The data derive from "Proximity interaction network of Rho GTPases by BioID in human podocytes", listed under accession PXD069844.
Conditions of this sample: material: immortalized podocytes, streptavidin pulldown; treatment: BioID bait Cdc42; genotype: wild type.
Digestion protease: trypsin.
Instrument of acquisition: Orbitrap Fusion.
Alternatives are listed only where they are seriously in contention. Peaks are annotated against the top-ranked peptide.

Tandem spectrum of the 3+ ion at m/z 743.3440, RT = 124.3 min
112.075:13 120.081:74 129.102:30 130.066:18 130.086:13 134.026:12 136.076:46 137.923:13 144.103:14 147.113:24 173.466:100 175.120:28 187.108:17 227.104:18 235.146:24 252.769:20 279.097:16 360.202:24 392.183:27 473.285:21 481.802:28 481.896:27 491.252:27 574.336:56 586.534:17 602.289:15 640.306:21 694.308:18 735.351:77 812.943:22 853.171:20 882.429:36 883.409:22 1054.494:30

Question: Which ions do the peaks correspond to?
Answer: y1 +R = 175.120, y3 +AN = 360.202, y4 +L = 473.285, y5 +T = 574.336, y6 +C[Carboxymethyl] = 735.351, y7 +F = 882.429, y9 +TA = 1054.494, b3 +VYE = 392.183, b4 +V = 491.252, a2 = 235.146, internal PE = 227.104, imm F = 120.081, imm Y = 136.076

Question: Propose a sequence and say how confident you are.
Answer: VYEVVNEDPETAFC[Carboxymethyl]TLANR
Estimated probability: 99%
Next best: none

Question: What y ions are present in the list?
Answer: y1, y3, y4, y5, y6, y7 and y9.

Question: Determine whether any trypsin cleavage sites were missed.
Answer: Missed sites: 0.

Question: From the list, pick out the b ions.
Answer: b3 and b4.

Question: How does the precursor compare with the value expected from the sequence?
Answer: Theoretical m/z 743.3440; mass error -0.1 ppm.